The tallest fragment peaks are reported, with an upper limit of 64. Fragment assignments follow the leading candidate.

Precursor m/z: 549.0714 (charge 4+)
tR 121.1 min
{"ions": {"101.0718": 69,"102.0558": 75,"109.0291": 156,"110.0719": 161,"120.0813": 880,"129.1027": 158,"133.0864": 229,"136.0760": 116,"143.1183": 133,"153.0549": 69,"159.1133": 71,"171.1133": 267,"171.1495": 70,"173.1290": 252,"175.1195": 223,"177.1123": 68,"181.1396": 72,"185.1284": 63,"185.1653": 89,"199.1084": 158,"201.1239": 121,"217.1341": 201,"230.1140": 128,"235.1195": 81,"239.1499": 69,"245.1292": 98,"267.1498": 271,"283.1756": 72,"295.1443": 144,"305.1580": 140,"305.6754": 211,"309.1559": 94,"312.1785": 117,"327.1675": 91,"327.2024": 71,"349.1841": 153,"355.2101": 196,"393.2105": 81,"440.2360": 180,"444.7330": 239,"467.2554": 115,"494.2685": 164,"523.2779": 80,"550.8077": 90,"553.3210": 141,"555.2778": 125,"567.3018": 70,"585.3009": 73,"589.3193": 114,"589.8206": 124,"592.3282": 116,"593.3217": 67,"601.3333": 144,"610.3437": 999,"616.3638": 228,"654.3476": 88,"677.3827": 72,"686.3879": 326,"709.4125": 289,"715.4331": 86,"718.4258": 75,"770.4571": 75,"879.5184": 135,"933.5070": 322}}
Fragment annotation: 175.12 y1, 312.18 y2, 440.24 y3, 553.32 y4, 610.34 y5, 305.68 y5(2+), 709.41 y6, 355.21 y6(2+), 879.52 y8, 770.46 y14(2+), 199.11 b2, 327.17 b3, 555.28 b5, 654.35 b6, 444.73 b8(2+), 494.27 b9(2+), 550.81 b10(2+), 601.33 b11(2+), 686.39 b13(2+), 593.32 y5-NH3, 309.16 b3-H2O, 592.33 b11-H2O(2+), 677.38 b13-H2O(2+), 171.11 a2, 230.11 int. TQ, 235.12 int. PH, 327.20 int. GLVG, 101.07 Imm-Q, 110.07 Imm-H
Leading candidate: PTQLDVPHVITLGLVGLQHR, probability 99%
Elemental formula: C99H165N29O27; Monoisotopic mass: 2192.2430 Da; Protein match: Amidophosphoribosyltransferase (PPAT, Q06203); Residues: 24-43; Protein's organism: Homo sapiens; Observed mass: 2192.256 Da

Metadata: organism=Homo sapiens. Conditions of this sample: strain: SH-SY5Y; material: cells; genotype: tetracycline-inducible TrkA expression, induced; treatment: NGF, unstimulated control (SILAC mix); method: Q Exactive, triple SILAC labelling; extract: TrkA interactome pull-down; silac time points: 0, 5, 10 min. Fragmentation method: HCD.